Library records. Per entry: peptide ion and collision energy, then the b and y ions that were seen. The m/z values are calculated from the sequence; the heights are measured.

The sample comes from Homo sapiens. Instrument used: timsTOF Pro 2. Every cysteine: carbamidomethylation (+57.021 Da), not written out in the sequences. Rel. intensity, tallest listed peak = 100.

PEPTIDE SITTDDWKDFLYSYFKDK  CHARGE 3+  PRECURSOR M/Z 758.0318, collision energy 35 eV
• [1453.736,40] = y11
• [1322.626,12] = b11
• [1063.546,14] = y8
• [1063.491,21] = b17++
• [1062.474,17] = b9
• [1036.486,100] = y16++
• [985.962,31] = y15++
• [950.462,24] = y7
• [935.438,44] = y14++
• [877.925,45] = y13++
• [819.352,39] = b7
• [787.398,12] = y6
• [700.366,32] = y5
• [633.273,25] = b6
• [537.303,21] = y4
• [532.277,34] = y8++
• [518.246,19] = b5
• [475.735,34] = y7++
• [394.203,42] = y6++
• [390.235,40] = y3
• [350.687,13] = y5++
• [302.171,37] = b3
• [201.123,49] = b2

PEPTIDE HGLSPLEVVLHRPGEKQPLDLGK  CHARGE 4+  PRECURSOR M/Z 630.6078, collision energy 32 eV
• [1182.663,17] = b11
• [958.042,50] = y17++
• [893.520,46] = y16++
• [843.986,61] = y15++
• [833.452,48] = b8
• [811.444,68] = b15++
• [794.452,44] = y14++
• [770.441,46] = y7
• [737.910,68] = y13++
• [734.383,100] = b7
• [669.886,45] = b12++
• [669.380,51] = y12++
• [642.382,41] = y6
• [605.341,75] = b6
• [523.306,76] = b10++
• [492.257,38] = b5
• [417.229,86] = b8++
• [395.204,25] = b4
• [367.695,62] = b7++
• [317.218,33] = y3

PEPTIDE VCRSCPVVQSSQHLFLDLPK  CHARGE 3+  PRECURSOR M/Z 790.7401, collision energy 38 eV
• [1412.753,9] = y12
• [1388.641,20] = b12
• [1284.695,4] = y11
• [1197.663,20] = y10
• [1173.550,17] = b10
• [1086.518,21] = b9
• [1064.027,51] = b18++
• [1007.485,78] = b17++
• [982.572,23] = y8
• [978.006,43] = y17++
• [958.460,62] = b8
• [934.490,27] = y16++
• [893.430,46] = b15++
• [859.391,32] = b7
• [854.475,25] = y15++
• [845.513,22] = y7
• [819.896,33] = b14++
• [763.354,34] = b13++
• [760.323,35] = b6
• [732.429,24] = y6
• [663.270,44] = b5
• [642.851,55] = y11++
• [599.335,43] = y10++
• [585.361,46] = y5
• [503.239,35] = b4
• [491.790,79] = y8++
• [479.733,34] = b8++
• [472.277,28] = y4
• [430.199,27] = b7++
• [423.260,31] = y7++
• [416.207,44] = b3
• [357.250,100] = y3
• [244.166,17] = y2

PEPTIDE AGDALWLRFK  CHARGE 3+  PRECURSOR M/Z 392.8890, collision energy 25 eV
• [933.567,21] = y7
• [862.530,34] = y6
• [749.446,100] = y5
• [563.366,35] = y4
• [442.243,72] = b8++
• [294.181,43] = y2

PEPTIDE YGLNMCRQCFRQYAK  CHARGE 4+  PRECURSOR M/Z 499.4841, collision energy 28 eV
• [1100.531,30] = y8
• [972.472,46] = y7
• [831.377,100] = y12++
• [812.441,21] = y6
• [807.858,52] = b12++
• [774.355,72] = y11++
• [708.835,57] = y10++
• [665.373,34] = y5
• [592.244,73] = b9++
• [509.272,22] = y4

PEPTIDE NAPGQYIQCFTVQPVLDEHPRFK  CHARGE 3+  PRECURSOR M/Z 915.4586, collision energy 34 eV
• [1379.641,63] = b12
• [1280.144,90] = y21++
• [1203.107,85] = y19++
• [1139.078,88] = y18++
• [1057.546,81] = y17++
• [872.426,80] = b8
• [813.437,49] = y6
• [783.425,76] = y13++
• [684.394,42] = y5
• [683.367,73] = y11++
• [619.338,100] = y10++
• [547.335,84] = y4
• [468.220,89] = b5

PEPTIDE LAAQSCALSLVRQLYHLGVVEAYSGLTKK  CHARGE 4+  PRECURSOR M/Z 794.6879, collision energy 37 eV
• [1364.778,44] = y13
• [1273.229,46] = y23++
• [1272.176,21] = b23++
• [1251.694,27] = y12
• [1237.710,55] = y22++
• [1194.673,45] = y11
• [1190.644,42] = b22++
• [1181.168,5] = y21++
• [1137.652,43] = y20++
• [1114.593,32] = b11
• [1095.604,28] = y10
• [1090.604,53] = b20++
• [1041.070,37] = b19++
• [996.536,80] = y9
• [991.536,47] = b18++
• [963.025,35] = b17++
• [906.483,35] = b16++
• [902.440,36] = b9
• [889.496,30] = y16++
• [867.493,21] = y8
• [837.953,70] = b15++
• [832.954,31] = y15++
• [815.408,67] = b8
• [796.456,58] = y7
• [756.422,61] = b14++
• [751.422,51] = y14++
• [702.324,41] = b7
• [699.880,52] = b13++
• [682.893,5] = y13++
• [635.850,58] = b12++
• [633.393,91] = y6
• [631.287,23] = b6
• [626.351,59] = y12++
• [548.306,47] = y10++
• [546.361,54] = y5
• [498.772,40] = y9++
• [489.340,47] = y4
• [471.256,50] = b5
• [434.250,99] = y8++
• [398.732,67] = y7++
• [384.224,100] = b4
• [376.255,16] = y3
• [275.208,42] = y2
• [256.166,64] = b3